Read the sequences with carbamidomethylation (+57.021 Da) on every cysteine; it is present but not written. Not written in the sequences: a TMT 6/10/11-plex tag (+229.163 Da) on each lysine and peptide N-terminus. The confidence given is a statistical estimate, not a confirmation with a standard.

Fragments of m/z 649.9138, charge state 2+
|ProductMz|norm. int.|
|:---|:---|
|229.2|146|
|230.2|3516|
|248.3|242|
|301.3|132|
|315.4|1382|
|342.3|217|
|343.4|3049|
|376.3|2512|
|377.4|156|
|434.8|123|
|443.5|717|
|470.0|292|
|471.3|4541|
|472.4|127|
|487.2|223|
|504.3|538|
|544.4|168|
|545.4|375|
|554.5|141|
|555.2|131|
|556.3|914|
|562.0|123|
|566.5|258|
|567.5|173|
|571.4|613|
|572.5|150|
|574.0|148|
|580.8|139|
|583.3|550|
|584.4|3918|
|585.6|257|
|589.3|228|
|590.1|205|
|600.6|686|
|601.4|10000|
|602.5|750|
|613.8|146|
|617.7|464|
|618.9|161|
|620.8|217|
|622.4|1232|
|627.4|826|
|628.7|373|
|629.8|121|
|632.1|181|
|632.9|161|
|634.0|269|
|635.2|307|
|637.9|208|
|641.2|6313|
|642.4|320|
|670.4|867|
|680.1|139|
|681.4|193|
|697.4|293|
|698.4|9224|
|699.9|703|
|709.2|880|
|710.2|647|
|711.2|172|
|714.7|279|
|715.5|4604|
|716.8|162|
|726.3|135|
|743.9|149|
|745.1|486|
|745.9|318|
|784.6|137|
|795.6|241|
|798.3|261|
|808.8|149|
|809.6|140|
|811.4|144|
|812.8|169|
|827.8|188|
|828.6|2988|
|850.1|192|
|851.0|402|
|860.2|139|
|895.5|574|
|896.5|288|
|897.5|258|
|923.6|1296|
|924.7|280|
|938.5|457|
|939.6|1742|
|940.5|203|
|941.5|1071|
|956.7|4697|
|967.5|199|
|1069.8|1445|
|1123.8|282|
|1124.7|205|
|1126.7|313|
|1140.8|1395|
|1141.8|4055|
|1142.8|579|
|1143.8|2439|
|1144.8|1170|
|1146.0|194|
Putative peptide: IQLNPQK, 0.99
Molecular formula: C53[13C]8H105N13[15N]2O15
Backbone bonds with an ion: 6 of 6
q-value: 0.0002
Stretches of unproven order: none
Matched peaks: 315.4 is a1, 343.4 is b1, 376.3 is y1, 377.4 is y1+i, 471.3 is b2, 472.4 is b2+i, 504.3 is y2, 556.3 is a3, 566.5 is b3-H2O, 584.4 is b3, 601.4 is y3, 602.5 is y3+i, 641.2 is p-H2O(2+), 670.4 is a4, 698.4 is b4, 715.5 is y4, 795.6 is b5, 828.6 is y5, 895.5 is a6, 923.6 is b6, 924.7 is b6+i, 939.6 is y6-NH3, 940.5 is y6-NH3+i, 956.7 is y6

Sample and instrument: Origin (species): Paratrimastix pyriformis. The peptides come from proteins digested with trypsin. MS/MS on Orbitrap Fusion, fragmentation by CID. Low-resolution MS/MS; allow 0.5 m/z on fragment masses.